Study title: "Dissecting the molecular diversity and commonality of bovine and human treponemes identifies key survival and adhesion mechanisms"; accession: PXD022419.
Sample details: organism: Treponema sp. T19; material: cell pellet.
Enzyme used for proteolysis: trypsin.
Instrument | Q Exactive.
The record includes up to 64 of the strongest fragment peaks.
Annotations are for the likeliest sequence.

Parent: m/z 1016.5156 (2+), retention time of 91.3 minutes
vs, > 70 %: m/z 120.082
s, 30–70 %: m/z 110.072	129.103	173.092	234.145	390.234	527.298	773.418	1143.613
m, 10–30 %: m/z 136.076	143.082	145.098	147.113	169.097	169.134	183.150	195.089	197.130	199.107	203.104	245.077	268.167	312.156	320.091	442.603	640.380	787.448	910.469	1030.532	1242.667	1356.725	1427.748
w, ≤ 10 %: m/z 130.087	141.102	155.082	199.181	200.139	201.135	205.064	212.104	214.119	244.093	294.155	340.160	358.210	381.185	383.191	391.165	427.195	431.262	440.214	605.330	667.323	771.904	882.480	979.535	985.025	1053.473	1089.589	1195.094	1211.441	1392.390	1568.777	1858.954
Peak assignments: y1 = 147.113, y2 = 234.145, y4 = 390.234, y5 = 527.298, y6 = 640.380, y7 = 787.448, y9 = 1030.532, y10 = 1143.613, y11 = 1242.667, y12 = 1356.725, y13 = 1427.748, b2 = 173.092, y1-18 = 129.103, y1-17 = 130.087, b2-18 = 155.082, b3-18 = 268.167, b4-18 = 383.191, b5-18 = 440.214, a2 = 145.098, int. HG = 195.089, int. GM(+15.99) = 205.064, int. NV = 214.119, int. NE = 244.093, int. HGV = 294.155, int. DGM(+15.99) = 320.091, int. HGVS = 381.185, immonium H = 110.072, immonium F = 120.082
Proposed peptide: ATLDGM(+15.99)ANVLNEFLHGVSK
Match confidence: secure
Close rivals: none
Monoisotopic mass: 2031.0095 Da | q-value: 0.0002 | Precursor neutral mass: 2031.017 Da | Order not fixed by the main ion series: A1-T2, L3-M6, N11-E12, G16-V17